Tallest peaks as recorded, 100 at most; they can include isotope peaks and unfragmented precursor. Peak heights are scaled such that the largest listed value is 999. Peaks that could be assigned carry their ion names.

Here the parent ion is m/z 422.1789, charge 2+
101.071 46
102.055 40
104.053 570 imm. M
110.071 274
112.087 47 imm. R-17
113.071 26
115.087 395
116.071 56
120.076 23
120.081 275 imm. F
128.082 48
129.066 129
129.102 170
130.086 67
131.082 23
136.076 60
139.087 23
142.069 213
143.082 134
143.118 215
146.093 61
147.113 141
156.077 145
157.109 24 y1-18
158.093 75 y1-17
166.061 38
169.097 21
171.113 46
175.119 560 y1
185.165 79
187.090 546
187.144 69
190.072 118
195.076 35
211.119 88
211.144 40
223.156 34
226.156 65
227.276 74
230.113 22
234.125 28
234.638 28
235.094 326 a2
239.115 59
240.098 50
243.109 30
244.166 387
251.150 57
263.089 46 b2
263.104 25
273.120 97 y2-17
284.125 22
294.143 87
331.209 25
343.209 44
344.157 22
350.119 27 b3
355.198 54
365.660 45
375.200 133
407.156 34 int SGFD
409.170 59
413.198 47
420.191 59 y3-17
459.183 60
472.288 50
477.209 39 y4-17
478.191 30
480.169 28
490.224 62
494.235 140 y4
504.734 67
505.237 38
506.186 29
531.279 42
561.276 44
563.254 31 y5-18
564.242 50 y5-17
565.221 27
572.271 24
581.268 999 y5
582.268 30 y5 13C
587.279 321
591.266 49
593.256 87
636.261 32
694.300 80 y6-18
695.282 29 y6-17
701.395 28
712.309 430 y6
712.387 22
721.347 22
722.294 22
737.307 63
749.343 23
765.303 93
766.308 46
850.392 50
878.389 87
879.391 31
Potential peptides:
1. MMSGFDR | 0.95
Explained intensity: 39%; Bonds covered: 4 of 6; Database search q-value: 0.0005; Residues the ladder does not order: G4-D6

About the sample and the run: Proteolysis was carried out with trypsin. Ions fragmented via HCD.